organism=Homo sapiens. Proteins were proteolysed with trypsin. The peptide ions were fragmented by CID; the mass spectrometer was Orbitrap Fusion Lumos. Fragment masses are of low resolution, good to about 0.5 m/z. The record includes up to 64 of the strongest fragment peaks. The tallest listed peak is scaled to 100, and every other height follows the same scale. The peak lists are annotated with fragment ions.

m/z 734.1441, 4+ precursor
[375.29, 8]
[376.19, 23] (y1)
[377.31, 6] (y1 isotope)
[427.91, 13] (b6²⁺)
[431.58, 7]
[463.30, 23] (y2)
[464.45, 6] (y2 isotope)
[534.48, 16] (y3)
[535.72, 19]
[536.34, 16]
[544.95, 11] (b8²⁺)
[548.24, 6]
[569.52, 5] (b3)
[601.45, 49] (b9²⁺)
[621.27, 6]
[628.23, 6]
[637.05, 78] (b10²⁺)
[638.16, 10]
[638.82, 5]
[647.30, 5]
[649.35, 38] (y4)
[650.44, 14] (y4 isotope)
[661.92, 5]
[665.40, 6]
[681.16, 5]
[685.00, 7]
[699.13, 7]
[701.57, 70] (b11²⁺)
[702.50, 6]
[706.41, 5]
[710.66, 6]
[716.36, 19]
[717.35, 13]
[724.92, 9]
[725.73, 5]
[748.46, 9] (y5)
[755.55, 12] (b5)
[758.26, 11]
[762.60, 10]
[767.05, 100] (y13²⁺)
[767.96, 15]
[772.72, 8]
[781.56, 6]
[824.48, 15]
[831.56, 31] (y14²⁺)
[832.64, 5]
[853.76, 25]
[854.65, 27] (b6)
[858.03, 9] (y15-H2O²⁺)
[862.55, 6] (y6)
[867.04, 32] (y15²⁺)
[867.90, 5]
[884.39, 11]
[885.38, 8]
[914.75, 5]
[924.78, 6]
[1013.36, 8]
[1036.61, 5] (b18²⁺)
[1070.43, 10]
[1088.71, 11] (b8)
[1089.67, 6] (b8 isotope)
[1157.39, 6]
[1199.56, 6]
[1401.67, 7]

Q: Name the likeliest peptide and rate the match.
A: [+229.1629]-ILLSVVSM[+15.9949]LAEPNDESGANVDASK[+229.1629] (99%)

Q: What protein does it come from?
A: Ubiquitin-conjugating enzyme E2 G2 (UBE2G2, P60604), residues 119 to 142.

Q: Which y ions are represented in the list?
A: y1, y2, y3, y4, y5, y6, y13, y14 and y15.

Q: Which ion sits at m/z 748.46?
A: At m/z 748.46: y5, corresponding to the last 5 residues (VDASK), charge 1+.

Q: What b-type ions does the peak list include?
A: b3, b5, b6, b8, b9, b10, b11 and b18.